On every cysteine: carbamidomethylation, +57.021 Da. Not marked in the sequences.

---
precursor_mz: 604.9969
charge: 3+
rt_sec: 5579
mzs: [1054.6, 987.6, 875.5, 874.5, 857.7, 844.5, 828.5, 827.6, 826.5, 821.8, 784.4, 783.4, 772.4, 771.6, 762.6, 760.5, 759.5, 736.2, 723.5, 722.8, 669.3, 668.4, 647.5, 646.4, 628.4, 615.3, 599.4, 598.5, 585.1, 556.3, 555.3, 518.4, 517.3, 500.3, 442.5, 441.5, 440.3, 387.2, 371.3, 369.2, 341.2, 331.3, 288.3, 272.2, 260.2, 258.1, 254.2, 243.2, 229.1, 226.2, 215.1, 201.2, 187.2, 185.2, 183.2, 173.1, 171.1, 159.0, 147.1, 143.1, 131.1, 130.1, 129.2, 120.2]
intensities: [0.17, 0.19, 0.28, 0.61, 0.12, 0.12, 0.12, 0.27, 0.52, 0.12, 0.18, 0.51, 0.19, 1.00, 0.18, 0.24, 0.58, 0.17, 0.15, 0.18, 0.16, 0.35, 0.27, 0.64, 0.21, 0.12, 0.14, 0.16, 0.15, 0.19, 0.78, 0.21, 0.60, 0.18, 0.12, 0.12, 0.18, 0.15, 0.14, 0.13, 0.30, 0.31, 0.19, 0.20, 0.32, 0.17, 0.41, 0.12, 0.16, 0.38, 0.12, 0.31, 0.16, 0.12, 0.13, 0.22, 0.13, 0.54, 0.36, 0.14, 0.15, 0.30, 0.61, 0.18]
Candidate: ASIPKDVDLDLEWALK
Confidence in the match: firm
Close rivals: none in contention
Mods: none
Formula: C83H133N19O26
Calculated monoisotopic mass: 1811.9669 Da
Matched intensity: 52%
Backbone bonds with an ion: 10 of 15
Protein: DNA topoisomerase 1 (topA, A0ABU5LTK6)
Protein positions: 668-683
Measured neutral mass: 1811.969 Da
Stretches of unproven order: A1-I3, K5-D8
Ions assigned:
y(1)-18: 129.2
y(1): 147.1
y(2)-17: 243.2
b(3)-18: 254.2
y(2): 260.2
b(3): 272.2
y(3): 331.3
b(4): 369.2
y(4)-17: 500.3
y(4): 517.3
y(4) M+1: 518.4
y(5)-18: 628.4
y(5): 646.4
y(5) M+1: 647.5
y(12)(2+): 722.8
y(6): 759.5
y(6) M+1: 760.5
y(13)-18(2+): 762.6
y(13)(2+): 771.6
b(8): 826.5
b(8) M+1: 827.6
y(7): 874.5
y(7) M+1: 875.5
y(8): 987.6
b(10): 1054.6

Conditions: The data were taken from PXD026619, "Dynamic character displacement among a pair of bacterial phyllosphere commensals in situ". The study covers Rhizobium sp. Leaf68 and Sphingomonas sp. Leaf257. The protease here was trypsin. Measured on Orbitrap Fusion (HCD). The fragment scans are low resolution (about ±0.5 m/z).